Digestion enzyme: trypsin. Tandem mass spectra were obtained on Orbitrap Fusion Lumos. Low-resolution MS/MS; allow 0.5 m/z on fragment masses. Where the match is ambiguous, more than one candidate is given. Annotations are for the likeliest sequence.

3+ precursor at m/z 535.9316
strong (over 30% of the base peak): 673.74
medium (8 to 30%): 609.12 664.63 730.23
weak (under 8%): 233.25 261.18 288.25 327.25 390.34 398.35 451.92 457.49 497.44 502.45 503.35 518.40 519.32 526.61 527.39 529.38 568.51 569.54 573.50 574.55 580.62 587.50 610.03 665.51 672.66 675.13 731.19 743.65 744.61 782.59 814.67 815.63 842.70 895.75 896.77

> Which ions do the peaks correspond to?
609.12 → y10²⁺
673.74 → y11²⁺
730.23 → y12²⁺
261.18 → b2
664.63 → y11-H2O²⁺
233.25 → a2

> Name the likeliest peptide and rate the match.
FLEGAWSIDQHFR
Confidence in the match: firm
Could also be: nothing close

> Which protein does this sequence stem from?
Glucose-6-phosphate isomerase (SELMODRAFT_89539, D8RBX5), residues 300 to 312; it is shared, with other genes numbering 1.